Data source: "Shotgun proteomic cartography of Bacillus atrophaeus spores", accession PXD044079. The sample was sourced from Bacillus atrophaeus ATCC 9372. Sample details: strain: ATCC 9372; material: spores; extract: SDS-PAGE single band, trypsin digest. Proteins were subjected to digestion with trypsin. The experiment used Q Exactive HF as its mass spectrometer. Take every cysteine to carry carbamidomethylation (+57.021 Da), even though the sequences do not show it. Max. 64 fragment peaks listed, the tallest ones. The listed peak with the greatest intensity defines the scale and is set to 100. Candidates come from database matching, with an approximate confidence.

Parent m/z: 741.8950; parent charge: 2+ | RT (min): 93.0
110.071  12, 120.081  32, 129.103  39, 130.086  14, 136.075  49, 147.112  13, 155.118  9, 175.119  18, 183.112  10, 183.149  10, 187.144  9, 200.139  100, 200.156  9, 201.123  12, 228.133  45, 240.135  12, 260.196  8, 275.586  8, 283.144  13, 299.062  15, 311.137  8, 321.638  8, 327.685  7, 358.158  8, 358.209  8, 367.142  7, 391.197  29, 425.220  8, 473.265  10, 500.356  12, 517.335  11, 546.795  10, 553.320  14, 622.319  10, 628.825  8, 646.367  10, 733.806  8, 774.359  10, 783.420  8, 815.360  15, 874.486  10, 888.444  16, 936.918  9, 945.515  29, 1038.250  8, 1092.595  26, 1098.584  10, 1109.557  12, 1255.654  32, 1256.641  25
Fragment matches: 147.112 -> y1, 517.335 -> y4, 646.367 -> y5, 874.486 -> y7, 945.515 -> y8, 473.265 -> y8^2, 1092.595 -> y9, 546.795 -> y9^2, 1255.654 -> y10, 228.133 -> b2, 391.197 -> b3, 129.103 -> y1-H2O, 130.086 -> y1-NH3, 200.139 -> a2, 283.144 -> YF-CO internal, 311.137 -> YF internal, 358.158 -> DIE internal, 120.081 -> immonium F, 136.075 -> immonium Y
Best match: NIYFADIEKLEK
Estimated confidence: near certain
Mods: none
Calculated mass: 1481.7766 Da
Intensity explained: 59%
Bond coverage: 7 of 11
Protein: YtkD (BATR1942_13095, A0ABN3ZH54)
Stretches of unproven order: N1-I2, D6-I7, K9-E11